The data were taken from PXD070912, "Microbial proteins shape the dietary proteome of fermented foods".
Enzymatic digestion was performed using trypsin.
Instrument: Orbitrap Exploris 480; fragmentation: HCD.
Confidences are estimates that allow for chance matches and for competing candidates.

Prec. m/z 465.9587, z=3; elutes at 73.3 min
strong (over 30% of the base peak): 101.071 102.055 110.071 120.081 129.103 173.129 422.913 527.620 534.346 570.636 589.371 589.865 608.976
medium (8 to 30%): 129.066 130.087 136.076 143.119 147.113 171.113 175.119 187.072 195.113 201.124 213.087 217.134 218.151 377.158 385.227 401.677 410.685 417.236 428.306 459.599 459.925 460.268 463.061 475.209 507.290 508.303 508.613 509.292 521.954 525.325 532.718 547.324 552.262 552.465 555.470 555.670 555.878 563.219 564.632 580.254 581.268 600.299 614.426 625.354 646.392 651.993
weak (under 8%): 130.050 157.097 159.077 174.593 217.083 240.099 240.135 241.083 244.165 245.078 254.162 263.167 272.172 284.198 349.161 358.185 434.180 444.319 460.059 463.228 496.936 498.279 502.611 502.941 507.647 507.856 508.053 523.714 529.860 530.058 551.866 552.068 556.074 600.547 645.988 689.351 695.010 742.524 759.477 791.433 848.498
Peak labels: y1 +K = 147.113 | y2 +A = 218.151 | y4 +LL = 444.319 | y6 +AV = 614.426 | y7 +K = 742.524 | y8^2 +L = 428.306 | y10^2 +PD = 534.346 | b2 +SL = 201.124 | b11^2 = 589.865 | y1-H2O = 129.103 | y1-NH3 = 130.087 | y11-H2O^2 = 589.371 | a2 = 173.129 | int AVL = 284.198 | immonium Q = 101.071
Putative peptide: SLQPDLKAVLLAK
ID confidence: firm
Other candidates: -
PTMs: none
Mass error: +3.3 ppm
Bonds covered: 8 of 12
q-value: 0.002